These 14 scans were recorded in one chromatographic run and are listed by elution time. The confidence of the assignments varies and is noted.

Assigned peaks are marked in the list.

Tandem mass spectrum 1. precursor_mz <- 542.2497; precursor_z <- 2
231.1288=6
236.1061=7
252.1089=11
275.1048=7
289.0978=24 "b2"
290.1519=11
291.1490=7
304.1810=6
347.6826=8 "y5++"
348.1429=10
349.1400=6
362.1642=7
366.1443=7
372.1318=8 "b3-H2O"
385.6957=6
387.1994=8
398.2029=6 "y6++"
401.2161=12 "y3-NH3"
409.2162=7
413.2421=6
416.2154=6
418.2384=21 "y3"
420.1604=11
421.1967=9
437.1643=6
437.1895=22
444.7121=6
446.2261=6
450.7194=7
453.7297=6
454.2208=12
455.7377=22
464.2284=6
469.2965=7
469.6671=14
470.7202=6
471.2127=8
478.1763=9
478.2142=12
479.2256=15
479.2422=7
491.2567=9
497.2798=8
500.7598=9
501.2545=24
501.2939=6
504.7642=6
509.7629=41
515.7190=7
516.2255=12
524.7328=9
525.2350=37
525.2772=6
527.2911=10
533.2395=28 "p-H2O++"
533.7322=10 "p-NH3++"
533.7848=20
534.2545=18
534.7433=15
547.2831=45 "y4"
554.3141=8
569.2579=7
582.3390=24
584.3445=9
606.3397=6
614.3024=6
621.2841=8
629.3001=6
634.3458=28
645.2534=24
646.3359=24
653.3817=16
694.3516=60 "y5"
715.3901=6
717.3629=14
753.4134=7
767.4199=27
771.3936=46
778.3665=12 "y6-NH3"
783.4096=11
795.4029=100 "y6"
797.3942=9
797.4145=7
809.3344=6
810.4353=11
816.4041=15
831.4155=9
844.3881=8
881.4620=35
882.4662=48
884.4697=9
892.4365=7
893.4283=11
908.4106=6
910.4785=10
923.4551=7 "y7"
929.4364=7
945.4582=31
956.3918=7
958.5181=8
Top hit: C(cam)QTFEKDR
Chance of being right: 0.80
Neutral mass: 1082.485 Da

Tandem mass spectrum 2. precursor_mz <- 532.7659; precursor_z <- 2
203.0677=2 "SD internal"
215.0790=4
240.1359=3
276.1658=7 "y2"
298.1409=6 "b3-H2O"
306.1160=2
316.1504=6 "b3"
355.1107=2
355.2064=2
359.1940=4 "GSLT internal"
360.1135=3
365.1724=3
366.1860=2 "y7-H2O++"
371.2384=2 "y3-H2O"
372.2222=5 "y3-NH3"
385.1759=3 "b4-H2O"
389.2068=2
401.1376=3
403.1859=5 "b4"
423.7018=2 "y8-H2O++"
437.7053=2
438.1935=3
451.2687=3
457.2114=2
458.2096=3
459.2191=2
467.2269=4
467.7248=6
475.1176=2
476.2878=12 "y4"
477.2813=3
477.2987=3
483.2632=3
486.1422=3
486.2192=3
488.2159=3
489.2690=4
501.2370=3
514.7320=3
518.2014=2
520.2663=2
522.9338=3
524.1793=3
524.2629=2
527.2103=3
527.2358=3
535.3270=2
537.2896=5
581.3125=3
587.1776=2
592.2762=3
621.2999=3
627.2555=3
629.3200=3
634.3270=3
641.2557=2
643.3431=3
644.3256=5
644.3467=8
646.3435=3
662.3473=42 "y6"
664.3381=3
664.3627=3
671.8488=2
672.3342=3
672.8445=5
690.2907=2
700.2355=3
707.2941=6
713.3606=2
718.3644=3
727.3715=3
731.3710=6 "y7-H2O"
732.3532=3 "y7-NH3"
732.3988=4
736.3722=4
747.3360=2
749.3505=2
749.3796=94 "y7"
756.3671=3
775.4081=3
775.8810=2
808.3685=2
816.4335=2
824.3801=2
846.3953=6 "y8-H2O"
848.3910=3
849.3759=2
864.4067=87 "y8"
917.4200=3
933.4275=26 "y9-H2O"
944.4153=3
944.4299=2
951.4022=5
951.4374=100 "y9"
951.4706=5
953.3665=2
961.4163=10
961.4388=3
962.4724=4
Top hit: LSDSEGSLTR
Chance of being right: 0.95
Modified residues: none
Mass error: +2.5 ppm
Neutral mass: 1063.517 Da
Order not fixed by the main ion series: E5-G6, S7-L8, T9-R10

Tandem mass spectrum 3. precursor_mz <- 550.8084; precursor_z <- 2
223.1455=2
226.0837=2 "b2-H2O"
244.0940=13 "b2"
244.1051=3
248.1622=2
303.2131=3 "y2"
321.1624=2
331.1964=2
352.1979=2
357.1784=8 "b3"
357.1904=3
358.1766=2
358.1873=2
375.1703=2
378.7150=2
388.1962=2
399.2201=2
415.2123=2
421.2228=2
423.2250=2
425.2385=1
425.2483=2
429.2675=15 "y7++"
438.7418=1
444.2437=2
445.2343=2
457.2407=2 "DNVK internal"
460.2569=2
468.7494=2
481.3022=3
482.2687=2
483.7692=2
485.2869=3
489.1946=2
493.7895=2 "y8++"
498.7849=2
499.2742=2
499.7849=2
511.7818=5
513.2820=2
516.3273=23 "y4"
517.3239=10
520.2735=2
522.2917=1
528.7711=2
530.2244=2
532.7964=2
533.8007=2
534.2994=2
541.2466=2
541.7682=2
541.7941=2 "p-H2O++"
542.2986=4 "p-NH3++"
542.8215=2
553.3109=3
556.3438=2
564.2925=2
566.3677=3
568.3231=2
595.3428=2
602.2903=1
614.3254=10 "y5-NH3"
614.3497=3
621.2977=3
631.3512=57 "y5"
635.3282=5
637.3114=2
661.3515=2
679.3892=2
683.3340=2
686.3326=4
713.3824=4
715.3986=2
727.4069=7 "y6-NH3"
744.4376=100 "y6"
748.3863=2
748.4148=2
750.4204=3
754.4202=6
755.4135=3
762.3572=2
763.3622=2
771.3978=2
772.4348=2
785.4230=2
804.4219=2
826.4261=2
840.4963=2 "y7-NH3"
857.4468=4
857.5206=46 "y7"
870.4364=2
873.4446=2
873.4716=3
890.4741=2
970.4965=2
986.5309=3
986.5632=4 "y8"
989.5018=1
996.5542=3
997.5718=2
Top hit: NEIIDNVKR
Chance of being right: 0.95
Modified residues: none
Mass error: +3.3 ppm
Neutral mass: 1099.602 Da
Order not fixed by the main ion series: N6-V7, K8-R9

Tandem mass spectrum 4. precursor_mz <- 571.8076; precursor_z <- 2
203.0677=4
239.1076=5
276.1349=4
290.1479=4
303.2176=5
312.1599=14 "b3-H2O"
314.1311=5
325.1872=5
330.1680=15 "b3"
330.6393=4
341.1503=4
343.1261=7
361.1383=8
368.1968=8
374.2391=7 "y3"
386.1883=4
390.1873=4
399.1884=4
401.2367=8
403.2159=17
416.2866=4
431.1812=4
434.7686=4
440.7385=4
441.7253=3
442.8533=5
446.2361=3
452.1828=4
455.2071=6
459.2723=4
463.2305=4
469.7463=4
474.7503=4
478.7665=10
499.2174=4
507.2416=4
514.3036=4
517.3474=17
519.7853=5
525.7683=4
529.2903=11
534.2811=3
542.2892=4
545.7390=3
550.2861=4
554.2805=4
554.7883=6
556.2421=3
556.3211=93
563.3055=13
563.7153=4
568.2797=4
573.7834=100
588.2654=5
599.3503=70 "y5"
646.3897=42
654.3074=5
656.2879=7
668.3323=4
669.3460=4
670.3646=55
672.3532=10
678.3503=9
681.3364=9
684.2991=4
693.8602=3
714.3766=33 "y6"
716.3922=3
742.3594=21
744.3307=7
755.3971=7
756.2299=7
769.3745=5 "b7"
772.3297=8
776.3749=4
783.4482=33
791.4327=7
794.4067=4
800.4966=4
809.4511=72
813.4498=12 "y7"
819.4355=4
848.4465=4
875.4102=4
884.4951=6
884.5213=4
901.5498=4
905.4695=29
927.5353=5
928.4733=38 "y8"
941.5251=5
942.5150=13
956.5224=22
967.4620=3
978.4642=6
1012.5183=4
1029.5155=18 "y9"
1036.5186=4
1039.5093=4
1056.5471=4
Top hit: LTDVDPQVQK
Chance of being right: 0.90
Modified residues: none
Mass error: +2.4 ppm
From protein: Ubiquitin-like domain-containing protein (BJG266_LOCUS8756, A0A819CF18)
Neutral mass: 1141.601 Da
Order not fixed by the main ion series: P6-Q7, V8-K10

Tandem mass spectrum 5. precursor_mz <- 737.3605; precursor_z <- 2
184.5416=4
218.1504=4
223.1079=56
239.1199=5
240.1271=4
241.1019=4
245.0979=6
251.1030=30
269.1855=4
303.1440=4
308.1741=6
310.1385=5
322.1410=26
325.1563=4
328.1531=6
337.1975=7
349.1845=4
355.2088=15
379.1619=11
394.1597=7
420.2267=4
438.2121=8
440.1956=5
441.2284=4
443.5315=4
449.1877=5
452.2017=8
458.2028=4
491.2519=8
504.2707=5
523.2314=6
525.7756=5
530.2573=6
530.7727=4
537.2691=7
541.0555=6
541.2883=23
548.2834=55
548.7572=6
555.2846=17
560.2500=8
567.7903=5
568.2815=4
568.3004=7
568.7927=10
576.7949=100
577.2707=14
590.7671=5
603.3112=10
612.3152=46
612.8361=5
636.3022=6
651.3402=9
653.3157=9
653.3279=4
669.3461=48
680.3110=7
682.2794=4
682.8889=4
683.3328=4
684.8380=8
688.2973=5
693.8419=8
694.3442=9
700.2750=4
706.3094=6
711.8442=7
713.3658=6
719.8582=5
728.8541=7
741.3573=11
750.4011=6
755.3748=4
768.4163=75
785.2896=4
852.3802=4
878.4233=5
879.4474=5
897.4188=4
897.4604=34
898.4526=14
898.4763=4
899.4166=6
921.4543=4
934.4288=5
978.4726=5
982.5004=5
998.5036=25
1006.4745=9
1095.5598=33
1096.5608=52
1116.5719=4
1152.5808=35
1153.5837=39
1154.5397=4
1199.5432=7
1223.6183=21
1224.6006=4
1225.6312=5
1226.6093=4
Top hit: unknown
Neutral mass: 1472.706 Da

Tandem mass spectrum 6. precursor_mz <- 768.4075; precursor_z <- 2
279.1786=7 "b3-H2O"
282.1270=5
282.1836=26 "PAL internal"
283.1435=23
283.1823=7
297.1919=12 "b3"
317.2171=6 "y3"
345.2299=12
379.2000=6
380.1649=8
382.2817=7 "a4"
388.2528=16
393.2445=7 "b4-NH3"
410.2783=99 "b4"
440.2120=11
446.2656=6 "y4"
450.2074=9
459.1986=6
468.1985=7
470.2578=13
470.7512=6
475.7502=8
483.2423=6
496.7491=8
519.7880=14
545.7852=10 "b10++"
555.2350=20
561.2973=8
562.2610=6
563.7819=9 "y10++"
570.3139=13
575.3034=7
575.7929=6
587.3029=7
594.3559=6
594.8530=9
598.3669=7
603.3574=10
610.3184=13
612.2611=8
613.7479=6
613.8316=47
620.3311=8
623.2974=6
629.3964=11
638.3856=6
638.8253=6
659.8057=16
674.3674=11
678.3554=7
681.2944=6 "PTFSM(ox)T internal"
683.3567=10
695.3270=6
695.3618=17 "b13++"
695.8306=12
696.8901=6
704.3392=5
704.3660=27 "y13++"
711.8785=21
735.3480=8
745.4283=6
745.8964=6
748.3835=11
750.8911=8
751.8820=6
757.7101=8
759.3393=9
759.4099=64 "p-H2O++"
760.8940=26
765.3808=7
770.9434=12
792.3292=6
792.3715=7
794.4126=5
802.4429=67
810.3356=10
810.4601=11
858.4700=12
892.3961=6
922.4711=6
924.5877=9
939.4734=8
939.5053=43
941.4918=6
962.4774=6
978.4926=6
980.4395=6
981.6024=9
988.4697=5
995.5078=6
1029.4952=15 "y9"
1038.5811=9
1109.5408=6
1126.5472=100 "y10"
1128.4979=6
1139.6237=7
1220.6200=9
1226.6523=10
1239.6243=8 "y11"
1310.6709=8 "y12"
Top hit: KPALPTFSM(ox)TEVAK
Chance of being right: 0.85
Modified residues: oxidation on M9
Mass error: -3.9 ppm
Neutral mass: 1534.800 Da
Order not fixed by the main ion series: T6-T10, V12-A13
Likely co-fragmented peptide: FYSTVHGALESGIR/2 at m/z 768.90, with y5 561.2973, b6 735.3480, b7 792.3715, y8 802.4429, y9 939.5053, y11 1139.6237, y12 1226.6523

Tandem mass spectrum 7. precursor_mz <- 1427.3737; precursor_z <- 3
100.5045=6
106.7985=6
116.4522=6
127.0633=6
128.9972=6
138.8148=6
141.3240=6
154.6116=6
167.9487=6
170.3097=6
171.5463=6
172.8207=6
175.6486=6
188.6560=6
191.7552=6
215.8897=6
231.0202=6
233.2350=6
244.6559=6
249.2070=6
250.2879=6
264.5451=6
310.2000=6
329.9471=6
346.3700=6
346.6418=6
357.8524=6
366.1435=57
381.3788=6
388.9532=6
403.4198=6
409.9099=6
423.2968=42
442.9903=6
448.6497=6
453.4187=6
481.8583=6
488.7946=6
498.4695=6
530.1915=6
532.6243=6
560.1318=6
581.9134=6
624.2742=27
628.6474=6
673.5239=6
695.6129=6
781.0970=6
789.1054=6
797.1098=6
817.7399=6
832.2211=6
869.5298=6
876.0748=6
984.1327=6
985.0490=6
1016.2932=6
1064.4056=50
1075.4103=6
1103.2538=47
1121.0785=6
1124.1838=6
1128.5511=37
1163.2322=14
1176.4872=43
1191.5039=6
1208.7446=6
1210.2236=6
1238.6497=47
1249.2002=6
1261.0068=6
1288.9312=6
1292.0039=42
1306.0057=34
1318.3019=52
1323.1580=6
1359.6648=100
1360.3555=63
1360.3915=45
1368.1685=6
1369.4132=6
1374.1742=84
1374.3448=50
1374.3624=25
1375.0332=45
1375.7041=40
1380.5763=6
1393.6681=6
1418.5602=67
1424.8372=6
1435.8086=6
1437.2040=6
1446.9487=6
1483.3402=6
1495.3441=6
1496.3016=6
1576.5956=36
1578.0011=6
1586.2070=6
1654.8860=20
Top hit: unassigned
Neutral mass: 4279.099 Da

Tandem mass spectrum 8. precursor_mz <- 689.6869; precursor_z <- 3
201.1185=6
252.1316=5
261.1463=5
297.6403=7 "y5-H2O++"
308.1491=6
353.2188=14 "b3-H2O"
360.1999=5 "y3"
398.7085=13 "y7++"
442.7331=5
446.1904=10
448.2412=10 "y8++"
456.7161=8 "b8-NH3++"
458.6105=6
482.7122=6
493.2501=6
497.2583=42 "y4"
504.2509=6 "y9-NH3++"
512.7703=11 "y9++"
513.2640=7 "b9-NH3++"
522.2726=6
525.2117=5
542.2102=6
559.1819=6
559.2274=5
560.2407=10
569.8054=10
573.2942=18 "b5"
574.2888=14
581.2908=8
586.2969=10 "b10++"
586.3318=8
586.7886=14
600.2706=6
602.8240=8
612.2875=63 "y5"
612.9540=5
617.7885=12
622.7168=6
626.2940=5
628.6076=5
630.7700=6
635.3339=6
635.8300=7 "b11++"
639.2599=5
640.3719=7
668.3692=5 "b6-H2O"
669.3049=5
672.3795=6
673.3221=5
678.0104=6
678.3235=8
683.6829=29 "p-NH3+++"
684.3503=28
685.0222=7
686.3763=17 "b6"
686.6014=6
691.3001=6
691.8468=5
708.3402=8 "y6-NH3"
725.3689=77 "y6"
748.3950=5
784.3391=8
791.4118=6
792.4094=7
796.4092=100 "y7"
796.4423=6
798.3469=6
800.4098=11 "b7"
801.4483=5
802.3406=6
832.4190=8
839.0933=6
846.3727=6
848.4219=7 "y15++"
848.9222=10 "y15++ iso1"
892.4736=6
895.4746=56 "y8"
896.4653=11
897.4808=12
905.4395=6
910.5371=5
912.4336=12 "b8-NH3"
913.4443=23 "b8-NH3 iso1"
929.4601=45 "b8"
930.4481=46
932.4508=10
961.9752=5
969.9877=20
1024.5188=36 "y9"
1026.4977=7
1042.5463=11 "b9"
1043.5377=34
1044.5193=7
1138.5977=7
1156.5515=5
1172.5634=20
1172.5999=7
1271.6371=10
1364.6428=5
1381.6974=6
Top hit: KLESDINELEVALDHANR isolated at M+1
Chance of being right: 0.90
Modified residues: none
Neutral mass: 2066.039 Da (M+1 peak)
Order not fixed by the main ion series: K1-E3, S4-D5, A16-R18

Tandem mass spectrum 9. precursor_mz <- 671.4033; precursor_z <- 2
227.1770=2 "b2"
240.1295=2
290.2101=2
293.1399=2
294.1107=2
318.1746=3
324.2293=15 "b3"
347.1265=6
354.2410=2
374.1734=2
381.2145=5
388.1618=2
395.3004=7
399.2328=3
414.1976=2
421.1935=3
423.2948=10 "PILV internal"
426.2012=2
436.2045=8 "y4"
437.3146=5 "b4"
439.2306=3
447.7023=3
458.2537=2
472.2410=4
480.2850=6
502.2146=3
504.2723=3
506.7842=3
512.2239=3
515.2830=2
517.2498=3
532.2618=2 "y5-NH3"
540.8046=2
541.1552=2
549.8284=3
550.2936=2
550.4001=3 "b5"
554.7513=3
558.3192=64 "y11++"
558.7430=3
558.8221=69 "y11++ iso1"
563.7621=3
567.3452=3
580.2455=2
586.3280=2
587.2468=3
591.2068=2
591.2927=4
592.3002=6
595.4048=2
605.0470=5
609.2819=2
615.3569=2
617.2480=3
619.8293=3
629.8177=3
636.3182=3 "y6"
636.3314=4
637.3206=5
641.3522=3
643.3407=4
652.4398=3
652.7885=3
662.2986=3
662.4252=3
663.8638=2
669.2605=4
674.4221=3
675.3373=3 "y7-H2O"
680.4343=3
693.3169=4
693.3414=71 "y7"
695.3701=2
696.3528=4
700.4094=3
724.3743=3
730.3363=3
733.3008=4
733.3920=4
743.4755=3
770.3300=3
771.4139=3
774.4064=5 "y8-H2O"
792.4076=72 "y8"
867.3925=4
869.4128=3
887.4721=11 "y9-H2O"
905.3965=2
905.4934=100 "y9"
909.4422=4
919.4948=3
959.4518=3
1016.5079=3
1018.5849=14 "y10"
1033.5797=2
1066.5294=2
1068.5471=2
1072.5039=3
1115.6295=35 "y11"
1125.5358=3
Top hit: LIPILVGSLDSSK
Chance of being right: 0.98
Modified residues: none
Mass error: +0.4 ppm
Neutral mass: 1340.792 Da
Order not fixed by the main ion series: S8-L9, D10-K13

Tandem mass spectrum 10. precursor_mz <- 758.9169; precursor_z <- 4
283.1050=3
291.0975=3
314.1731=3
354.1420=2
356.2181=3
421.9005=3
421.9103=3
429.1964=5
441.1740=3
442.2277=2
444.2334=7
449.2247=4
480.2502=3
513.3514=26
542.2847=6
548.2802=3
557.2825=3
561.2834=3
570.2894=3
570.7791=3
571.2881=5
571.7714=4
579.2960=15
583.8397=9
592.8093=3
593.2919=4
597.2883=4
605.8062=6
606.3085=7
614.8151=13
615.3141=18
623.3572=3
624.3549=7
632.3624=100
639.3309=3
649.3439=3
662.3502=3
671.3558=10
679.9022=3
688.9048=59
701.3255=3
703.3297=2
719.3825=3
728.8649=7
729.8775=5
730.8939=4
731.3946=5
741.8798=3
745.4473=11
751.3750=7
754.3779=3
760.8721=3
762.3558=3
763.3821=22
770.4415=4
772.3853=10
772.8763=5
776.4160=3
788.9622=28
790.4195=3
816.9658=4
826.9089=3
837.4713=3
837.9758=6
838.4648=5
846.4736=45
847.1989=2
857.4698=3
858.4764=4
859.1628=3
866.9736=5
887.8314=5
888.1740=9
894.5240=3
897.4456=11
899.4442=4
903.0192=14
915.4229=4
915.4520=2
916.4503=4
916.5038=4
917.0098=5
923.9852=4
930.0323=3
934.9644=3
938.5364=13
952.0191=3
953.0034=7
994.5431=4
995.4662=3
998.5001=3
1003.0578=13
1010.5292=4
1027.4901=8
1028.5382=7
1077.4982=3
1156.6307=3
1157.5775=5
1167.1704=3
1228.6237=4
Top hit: unassigned
Neutral mass: 3031.638 Da

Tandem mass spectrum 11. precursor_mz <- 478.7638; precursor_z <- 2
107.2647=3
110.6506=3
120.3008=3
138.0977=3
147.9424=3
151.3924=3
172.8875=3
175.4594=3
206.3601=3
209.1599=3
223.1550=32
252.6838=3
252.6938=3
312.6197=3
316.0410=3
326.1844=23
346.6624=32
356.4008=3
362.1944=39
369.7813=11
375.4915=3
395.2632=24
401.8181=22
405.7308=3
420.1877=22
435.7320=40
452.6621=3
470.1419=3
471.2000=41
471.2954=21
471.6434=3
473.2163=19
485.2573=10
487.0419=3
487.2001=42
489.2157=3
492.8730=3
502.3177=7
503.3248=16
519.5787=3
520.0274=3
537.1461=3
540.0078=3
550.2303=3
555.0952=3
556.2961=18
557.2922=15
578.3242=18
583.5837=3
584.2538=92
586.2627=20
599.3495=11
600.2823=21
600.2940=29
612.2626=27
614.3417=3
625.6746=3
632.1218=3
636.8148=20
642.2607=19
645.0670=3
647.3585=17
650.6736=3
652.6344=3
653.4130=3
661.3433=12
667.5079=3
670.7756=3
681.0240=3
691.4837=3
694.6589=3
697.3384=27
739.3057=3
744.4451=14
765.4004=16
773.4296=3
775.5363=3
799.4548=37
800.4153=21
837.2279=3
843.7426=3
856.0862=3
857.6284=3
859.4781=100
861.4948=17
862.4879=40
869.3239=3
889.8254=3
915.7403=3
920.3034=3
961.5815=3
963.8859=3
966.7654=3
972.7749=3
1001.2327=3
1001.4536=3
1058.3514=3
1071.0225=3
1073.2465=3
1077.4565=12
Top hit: no reliable match
Neutral mass: 955.513 Da

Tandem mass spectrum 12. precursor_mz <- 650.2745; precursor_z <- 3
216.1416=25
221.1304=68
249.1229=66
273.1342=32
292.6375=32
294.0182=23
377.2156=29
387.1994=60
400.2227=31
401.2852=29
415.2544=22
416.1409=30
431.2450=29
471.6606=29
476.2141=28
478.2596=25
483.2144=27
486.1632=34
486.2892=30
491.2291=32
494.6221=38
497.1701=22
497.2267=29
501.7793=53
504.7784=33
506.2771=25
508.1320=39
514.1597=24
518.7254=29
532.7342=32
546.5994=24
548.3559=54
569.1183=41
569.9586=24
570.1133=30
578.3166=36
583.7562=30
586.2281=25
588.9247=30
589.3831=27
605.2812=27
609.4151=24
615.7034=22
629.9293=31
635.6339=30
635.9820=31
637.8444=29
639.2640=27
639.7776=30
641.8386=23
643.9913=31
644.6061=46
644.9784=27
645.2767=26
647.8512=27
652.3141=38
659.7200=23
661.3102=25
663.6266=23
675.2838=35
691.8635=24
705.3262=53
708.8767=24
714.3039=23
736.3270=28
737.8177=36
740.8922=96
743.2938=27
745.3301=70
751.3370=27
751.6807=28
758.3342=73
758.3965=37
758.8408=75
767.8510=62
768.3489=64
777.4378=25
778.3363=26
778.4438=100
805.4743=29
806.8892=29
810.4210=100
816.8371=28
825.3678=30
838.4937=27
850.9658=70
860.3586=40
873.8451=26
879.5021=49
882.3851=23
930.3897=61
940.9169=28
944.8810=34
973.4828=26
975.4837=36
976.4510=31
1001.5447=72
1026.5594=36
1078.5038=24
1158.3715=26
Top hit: no confident match
Neutral mass: 1947.802 Da

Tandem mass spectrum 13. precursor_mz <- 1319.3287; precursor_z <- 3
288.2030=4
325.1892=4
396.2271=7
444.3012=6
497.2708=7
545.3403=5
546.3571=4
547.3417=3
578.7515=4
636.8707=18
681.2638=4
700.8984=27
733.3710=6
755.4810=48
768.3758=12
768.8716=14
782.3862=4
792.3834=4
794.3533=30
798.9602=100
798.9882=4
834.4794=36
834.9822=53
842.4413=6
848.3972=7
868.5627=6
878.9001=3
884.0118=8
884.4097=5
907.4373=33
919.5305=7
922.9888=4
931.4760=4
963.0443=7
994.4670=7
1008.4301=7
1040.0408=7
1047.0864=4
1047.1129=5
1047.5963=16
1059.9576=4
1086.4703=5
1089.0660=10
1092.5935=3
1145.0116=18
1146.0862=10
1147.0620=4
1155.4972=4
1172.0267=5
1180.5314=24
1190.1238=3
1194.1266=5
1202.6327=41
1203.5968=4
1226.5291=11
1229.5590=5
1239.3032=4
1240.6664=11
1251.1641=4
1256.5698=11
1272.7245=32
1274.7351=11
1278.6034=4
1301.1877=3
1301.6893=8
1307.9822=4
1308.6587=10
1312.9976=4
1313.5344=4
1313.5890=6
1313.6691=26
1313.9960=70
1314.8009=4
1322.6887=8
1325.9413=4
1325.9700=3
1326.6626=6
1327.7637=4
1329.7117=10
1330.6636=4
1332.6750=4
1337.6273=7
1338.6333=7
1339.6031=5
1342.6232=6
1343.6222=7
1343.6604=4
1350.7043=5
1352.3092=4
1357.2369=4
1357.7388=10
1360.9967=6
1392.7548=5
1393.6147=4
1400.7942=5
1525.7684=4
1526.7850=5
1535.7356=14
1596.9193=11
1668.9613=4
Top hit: no reliable match
Neutral mass: 3954.964 Da

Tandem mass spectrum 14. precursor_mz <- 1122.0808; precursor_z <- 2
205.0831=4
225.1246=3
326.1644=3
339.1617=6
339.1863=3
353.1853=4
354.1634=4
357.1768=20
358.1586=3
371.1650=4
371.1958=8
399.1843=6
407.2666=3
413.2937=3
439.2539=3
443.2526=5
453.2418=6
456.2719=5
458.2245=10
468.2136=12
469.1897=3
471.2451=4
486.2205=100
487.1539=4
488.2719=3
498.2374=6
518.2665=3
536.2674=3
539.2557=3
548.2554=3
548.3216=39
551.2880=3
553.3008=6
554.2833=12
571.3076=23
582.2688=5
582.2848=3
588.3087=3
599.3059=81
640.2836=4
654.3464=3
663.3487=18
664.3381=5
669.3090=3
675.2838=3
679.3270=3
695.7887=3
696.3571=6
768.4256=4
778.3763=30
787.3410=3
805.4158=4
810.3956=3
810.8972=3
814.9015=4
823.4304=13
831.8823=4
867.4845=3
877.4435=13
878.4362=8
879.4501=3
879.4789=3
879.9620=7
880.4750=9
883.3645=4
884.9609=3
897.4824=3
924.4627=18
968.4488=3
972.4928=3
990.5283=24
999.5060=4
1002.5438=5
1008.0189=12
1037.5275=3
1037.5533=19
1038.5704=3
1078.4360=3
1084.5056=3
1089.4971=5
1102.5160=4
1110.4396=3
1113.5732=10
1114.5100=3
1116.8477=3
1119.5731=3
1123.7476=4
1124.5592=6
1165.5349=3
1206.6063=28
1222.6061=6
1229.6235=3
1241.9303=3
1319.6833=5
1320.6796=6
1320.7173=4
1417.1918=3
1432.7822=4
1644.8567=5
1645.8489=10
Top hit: no reliable match
Neutral mass: 2242.147 Da

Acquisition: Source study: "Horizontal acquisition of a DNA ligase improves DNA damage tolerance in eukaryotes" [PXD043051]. The sample is from Adineta vaga. Experimental condition: material: whole animal soluble protein extract. Peptides were produced with trypsin as the protease. Recorded on timsTOF Pro.